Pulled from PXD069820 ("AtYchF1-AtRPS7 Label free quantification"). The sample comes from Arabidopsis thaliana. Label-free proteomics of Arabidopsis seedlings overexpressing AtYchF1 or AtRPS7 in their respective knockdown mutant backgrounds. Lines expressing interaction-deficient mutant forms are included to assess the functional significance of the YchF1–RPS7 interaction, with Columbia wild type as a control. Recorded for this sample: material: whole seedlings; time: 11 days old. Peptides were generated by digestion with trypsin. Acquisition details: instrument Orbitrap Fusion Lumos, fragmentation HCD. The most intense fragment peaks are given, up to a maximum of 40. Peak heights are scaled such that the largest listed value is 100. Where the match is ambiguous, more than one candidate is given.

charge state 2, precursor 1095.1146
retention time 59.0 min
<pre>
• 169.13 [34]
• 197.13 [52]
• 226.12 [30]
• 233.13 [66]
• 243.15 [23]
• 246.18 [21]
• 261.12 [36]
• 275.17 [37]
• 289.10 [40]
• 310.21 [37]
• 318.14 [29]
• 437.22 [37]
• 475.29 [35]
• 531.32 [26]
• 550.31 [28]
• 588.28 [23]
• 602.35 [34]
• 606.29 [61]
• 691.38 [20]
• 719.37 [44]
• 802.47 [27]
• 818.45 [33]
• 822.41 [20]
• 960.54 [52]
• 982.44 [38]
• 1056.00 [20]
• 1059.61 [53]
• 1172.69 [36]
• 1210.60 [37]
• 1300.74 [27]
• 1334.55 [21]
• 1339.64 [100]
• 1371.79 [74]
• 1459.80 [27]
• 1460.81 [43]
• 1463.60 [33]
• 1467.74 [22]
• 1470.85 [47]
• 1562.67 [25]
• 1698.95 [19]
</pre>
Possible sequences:
- FTNKDIVAQIVSASIAGDIVK (near certain, 99%)
Modifications: none; Chemical formula: C98H165N25O31; Explained intensity: 39%; Neutral mass: 2188.215 Da; Stretches of unproven order: F1-D5, S12-A13, S14-I15, G17-I19, V20-K21
Interpreted peaks: y2 246.18, y5 531.32, y6 602.35, y8 802.47, y10 960.54, y11 1059.61, y12 1172.69, y13 1300.74, y14 1371.79, y15 1470.85, b5 606.29, b6 719.37, b7 818.45, b5-H2O 588.28, a6 691.38
Probable co-eluting peptide: FGPYLC(cam)QPVIAGLGDDDKPFIC(cam)TMDSIGAK [z=3] - y3 275.17, y5 475.29, y8 822.41, y9 982.44, y12 1339.64, y13 1467.74